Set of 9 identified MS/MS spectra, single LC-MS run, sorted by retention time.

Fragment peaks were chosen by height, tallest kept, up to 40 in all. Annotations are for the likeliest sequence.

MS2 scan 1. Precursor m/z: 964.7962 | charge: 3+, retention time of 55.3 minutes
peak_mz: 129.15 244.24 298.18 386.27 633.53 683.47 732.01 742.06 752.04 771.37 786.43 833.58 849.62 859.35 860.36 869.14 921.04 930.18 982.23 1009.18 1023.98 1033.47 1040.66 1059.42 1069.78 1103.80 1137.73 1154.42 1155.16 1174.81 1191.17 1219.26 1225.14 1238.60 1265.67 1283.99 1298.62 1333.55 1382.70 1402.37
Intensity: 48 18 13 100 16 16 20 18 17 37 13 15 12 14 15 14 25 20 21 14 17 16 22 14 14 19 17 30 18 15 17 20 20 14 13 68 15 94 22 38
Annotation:
- y6+, 771.37
- y6++, 386.27
- y8+ +FD, 1033.47
- y16++, 982.23
- y18++ +ED, 1103.80
- y19++ +T, 1154.42
- y20++ +E, 1219.26
- y21++ +E, 1283.99
- y22++ +V, 1333.55
- y23++ +V, 1382.70
- b8+ or b16++, 930.18
Candidates, best first:
  KVVEETEDMEQAELIDFDPSQQRR [90%]
Explained intensity: 46%; Species: Xenopus laevis; Observed mass: 2891.367 Da

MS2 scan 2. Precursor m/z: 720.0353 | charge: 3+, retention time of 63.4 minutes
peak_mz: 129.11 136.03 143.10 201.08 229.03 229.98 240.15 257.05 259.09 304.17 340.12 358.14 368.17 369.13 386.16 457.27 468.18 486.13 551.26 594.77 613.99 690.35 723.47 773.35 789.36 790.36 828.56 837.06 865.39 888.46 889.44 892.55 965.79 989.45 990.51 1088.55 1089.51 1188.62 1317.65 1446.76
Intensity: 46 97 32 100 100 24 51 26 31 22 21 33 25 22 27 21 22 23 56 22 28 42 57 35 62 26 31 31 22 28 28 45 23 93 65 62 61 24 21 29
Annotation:
- y2+ +ER, 304.17
- y5+ +EEK, 690.35
- y6+ +V, 789.36
- y7+ +V, 888.46
- y8+ +T, 989.45
- y9+ +V, 1088.55
- y10++ +V, 594.77
- y12++ +EE, 723.47
- y13++ +V, 773.35
- y14++ +Q, 837.06
- y16++ +EQ, 965.79
- b2+ +VE, 229.03
- b3+ +E, 358.14
- b4+ +Q, 486.13
- b3-H2O+, 340.12
- b4-H2O+, 468.18
- a2+, 201.08
- y6+ 13C, 790.36
- y8+ 13C, 990.51
Candidates, best first:
  VEEQQVEEVVTVVEEKER [99%]
Explained intensity: 54%; Observed mass: 2157.084 Da

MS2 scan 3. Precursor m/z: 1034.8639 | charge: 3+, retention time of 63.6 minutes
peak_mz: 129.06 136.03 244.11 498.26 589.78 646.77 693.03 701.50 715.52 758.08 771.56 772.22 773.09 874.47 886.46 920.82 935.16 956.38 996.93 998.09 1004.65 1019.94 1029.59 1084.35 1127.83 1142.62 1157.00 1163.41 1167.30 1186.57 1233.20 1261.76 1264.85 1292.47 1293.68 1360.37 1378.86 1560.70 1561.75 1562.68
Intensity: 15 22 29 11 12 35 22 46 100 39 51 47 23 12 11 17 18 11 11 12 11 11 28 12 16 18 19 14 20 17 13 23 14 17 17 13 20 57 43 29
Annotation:
- y8+, 771.56
- y9+ +D, 886.46
- y12+ +YLV, 1261.76
- y15+ +PCV, 1560.70
- y21++, 1127.83
- b10++, 589.78
- b11+ +N, 1292.47
- b11++, 646.77
- b12++ +H, 715.52
- b24-H2O++, 1293.68
- Imm-Y, 136.03
- y15+ 13C, 1561.75
Candidates, best first:
  HLRAQEIAMQNHLPCVYLVDSGGANLPR [90%]
Explained intensity: 42%; Observed mass: 3101.570 Da

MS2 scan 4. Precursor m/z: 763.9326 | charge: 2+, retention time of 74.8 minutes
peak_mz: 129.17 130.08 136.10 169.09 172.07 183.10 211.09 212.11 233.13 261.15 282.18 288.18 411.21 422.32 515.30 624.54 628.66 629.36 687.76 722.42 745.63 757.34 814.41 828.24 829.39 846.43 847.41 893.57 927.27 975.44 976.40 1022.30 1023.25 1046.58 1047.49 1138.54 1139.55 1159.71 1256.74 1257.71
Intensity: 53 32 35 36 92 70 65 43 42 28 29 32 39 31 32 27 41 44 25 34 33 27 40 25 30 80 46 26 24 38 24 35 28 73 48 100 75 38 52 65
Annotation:
- y3+ +FQK, 422.32
- y7+, 846.43
- y8+ +E, 975.44
- y9+ +A, 1046.58
- y10+ +L, 1159.71
- y11+ +P, 1256.74
- y11++, 629.36
- b2+ +GN, 172.07
- y1-H2O+, 129.17
- y7-NH3+, 829.39
- y7+ 13C, 847.41
- y8+ 13C, 976.40
- y9+ 13C, 1047.49
Candidates, best first:
  GNVPLAEPTILFQK [99%]
Explained intensity: 37%; Species: Xenopus laevis; Observed mass: 1525.851 Da

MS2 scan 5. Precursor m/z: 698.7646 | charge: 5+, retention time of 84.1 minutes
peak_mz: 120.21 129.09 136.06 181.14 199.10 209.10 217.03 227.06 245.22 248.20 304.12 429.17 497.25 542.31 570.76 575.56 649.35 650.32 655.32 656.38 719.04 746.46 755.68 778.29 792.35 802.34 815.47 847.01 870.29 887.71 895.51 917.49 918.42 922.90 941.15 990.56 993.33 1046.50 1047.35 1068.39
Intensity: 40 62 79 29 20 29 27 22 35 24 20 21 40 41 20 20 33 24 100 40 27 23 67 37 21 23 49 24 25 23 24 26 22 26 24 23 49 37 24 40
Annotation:
- y2+ +TK, 248.20
- y6+, 649.35
- y7+ +E, 778.29
- y9+ +SK, 993.33
- y9++, 497.25
- y22+++, 815.47
- b2+ +AH, 209.10
- b4+ +YG, 429.17
- b5+ +L, 542.31
- b6+ +L, 655.32
- b7+ +F, 802.34
- b8+ +D, 917.49
- b9+ +E, 1046.50
- y1-H2O+, 129.09
- a2+, 181.14
- Imm-F, 120.21
- Imm-Y, 136.06
- b6+ 13C, 656.38
- b9+ 13C, 1047.35
Candidates, best first:
  AHYGLLFDEYQGLAHLEALELLSKESDAKTK [90%]
Explained intensity: 59%; Observed mass: 3488.787 Da

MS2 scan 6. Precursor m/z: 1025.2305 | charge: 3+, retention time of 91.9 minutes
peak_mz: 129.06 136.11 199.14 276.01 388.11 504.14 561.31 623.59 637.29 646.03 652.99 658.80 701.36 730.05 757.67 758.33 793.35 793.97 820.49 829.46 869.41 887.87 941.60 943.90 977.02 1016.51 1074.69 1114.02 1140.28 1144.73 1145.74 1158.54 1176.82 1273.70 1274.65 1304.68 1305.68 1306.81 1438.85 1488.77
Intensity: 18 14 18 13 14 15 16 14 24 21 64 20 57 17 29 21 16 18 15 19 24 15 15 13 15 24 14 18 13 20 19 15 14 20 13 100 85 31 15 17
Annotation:
- y4+, 504.14
- y5+ +G, 561.31
- y11+, 1304.68
- y11++, 652.99
- y13+ +AI, 1488.77
- b2+ +VV, 199.14
- b8+, 869.41
- b9+ +F, 1016.51
- b10+ +Q, 1144.73
- b11+ +E, 1273.70
- b11++, 637.29
- b12++ +Q, 701.36
- b13++ +L, 758.33
- b14++ +A, 793.35
- y1-H2O+, 129.06
- b11+ 13C, 1274.65
- y11+ 13C, 1305.68
Candidates, best first:
  VVSGRQEIFQEQLAAIPEFKELGPLFK [90%]
Explained intensity: 59%; Species: Xenopus laevis; Observed mass: 3072.670 Da

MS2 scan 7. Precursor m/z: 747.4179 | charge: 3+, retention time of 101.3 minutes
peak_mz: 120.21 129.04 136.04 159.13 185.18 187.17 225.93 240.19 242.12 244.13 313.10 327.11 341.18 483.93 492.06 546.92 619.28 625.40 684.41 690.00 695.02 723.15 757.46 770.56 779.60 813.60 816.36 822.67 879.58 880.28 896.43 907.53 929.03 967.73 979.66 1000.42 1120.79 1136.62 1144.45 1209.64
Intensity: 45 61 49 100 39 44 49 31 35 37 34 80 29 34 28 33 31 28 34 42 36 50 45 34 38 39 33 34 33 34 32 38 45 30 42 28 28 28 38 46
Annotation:
- y10+, 1144.45
- y15++, 879.58
- y16++ +V, 929.03
- y18++ +AA, 1000.42
- b2+ +AG, 129.04
- b3+ +L, 242.12
- b4+ +A, 313.10
- b10+, 967.73
Candidates, best first:
  AGLAAVEIELEVEKLQESLAK [90%]
Explained intensity: 19%; Observed mass: 2239.232 Da

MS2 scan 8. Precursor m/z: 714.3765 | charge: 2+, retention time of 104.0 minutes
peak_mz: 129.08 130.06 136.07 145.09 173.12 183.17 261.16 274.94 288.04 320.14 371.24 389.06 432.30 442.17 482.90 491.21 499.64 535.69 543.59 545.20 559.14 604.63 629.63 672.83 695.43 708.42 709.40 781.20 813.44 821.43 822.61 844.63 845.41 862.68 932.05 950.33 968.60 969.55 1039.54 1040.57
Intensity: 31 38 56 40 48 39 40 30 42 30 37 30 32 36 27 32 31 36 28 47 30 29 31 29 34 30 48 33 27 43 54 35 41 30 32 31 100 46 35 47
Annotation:
- y4+, 432.30
- y5+ +L, 545.20
- y6+ +Y, 708.42
- y7+ +L, 821.43
- y8+ +F, 968.60
- y9+ +A, 1039.54
- b2+ +DG, 173.12
- b3+ +D, 288.04
- b4+ +T, 389.06
- y1-H2O+, 129.08
- b5-H2O+, 442.17
- a2+, 145.09
- Imm-Y, 136.07
- y8+ 13C, 969.55
Candidates, best first:
  DGDTAFLYLLTAK [99%]
Explained intensity: 41%; Observed mass: 1426.738 Da

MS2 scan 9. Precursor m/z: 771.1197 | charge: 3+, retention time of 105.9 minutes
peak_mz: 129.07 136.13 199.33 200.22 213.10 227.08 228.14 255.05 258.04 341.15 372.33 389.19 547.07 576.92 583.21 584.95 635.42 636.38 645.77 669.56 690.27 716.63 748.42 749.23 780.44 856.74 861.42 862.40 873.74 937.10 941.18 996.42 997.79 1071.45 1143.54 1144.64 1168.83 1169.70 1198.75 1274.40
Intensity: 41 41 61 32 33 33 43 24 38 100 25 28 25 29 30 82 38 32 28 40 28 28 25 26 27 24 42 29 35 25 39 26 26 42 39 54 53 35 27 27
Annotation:
- y3+ +NQK, 389.19
- y5+ +FV, 635.42
- y6+ +I, 748.42
- y7+ +I, 861.42
- y9+ +PI, 1071.45
- y10++ +P, 584.95
- b2+ +LL, 227.08
- b3+ +N, 341.15
- b10+, 1143.54
- b12++ +PP, 669.56
- y1-H2O+, 129.07
- y2-NH3+, 258.04
- y7+ 13C, 862.40
Candidates, best first:
  LLNILEKGFDPPIIIFVNQK [90%]
Explained intensity: 39%; Species: Xenopus laevis; Observed mass: 2310.337 Da

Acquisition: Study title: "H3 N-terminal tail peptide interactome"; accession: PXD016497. Source species: Xenopus laevis. Protease used: trypsin. The spectra come from Orbitrap Fusion, and fragmentation was by HCD. Fragments were measured at unit resolution, so match them within 0.5 m/z.